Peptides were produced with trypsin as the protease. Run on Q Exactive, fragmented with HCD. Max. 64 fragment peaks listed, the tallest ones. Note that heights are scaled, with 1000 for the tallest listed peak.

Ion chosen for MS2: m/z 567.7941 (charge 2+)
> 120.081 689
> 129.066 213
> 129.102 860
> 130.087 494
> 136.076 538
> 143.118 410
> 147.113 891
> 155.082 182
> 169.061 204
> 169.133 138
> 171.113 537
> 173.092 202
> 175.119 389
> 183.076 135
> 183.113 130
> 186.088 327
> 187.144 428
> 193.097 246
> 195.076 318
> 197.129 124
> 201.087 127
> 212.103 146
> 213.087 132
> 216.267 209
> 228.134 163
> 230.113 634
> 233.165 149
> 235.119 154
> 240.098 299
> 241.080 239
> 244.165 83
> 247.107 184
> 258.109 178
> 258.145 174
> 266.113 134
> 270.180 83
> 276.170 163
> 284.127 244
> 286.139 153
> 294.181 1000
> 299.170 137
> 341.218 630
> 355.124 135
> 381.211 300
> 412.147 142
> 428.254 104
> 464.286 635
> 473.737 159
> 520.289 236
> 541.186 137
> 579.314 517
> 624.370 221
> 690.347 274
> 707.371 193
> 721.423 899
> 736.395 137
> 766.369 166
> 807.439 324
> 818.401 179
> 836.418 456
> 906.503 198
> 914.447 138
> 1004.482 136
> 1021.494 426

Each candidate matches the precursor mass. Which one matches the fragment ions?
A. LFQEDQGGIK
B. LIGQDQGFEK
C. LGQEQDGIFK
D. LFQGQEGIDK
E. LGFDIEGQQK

C, sequence LGQEQDGIFK.

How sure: 0.99
Matched peaks:
m/z 147.113: y1
m/z 294.181: y2
m/z 464.286: y4
m/z 579.314: y5
m/z 707.371: y6
m/z 836.418: y7
m/z 1021.494: y9
m/z 171.113: b2
m/z 299.170: b3
m/z 129.102: y1-H2O
m/z 130.087: y1-NH3
m/z 276.170: y2-H2O
m/z 690.347: y6-NH3
m/z 818.401: y7-H2O
m/z 473.737: y8-H2O^2+
m/z 143.118: a2
m/z 286.139: DGI internal
m/z 120.081: immonium F